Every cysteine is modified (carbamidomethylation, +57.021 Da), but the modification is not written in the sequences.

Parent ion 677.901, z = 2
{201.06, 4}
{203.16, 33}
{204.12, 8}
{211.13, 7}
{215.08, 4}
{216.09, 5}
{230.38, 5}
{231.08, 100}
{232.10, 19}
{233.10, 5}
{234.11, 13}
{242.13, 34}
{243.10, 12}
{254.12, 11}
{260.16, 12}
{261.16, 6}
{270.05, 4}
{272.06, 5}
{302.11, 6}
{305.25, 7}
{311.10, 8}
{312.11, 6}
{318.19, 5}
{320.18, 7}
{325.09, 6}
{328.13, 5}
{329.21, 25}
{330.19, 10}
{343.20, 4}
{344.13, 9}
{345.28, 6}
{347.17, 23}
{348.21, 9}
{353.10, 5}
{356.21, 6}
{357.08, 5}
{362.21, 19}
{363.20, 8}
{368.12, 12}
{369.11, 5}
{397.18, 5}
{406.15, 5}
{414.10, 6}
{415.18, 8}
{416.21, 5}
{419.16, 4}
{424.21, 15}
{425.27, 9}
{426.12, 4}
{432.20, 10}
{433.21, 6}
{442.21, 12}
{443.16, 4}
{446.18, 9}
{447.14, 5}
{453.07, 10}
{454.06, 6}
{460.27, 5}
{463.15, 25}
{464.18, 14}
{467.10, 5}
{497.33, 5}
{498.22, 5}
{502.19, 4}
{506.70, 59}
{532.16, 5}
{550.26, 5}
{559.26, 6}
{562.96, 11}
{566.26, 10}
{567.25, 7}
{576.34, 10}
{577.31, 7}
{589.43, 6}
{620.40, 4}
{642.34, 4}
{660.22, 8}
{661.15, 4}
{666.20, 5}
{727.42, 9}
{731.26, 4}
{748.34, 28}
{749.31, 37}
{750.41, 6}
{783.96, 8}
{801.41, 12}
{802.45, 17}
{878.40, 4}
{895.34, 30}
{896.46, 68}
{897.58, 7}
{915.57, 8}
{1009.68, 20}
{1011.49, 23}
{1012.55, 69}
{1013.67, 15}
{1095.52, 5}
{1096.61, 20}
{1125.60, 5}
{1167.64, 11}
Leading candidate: TEIPINQIVSIK 95%
Calculated mass: 1353.7868 Da
Intensity explained: 29%
Backbone bonds with an ion: 7 of 11
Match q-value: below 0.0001
Observed mass: 1353.787 Da
Order taken from the database: T1-E2, P4-I5, N6-Q7, I11-K12
Peak identities: 203.16 a2 | 231.08 b2 | 242.13 y2-H2O | 260.16 y2 | 329.21 y3-H2O | 344.13 b3 | 347.17 y3 | 446.18 y4 | 506.70 y9++ | 559.26 y5 | 562.96 y10++ | 801.41 y7 | 1011.49 y9 | 1095.52 b10

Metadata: Derived from Bacillus subtilis subsp. subtilis NCIB 3610 = ATCC 6051 = DSM 10. Digested with trypsin. MS/MS fragmentation: HCD. Fragment masses are of low resolution, good to about 0.5 m/z.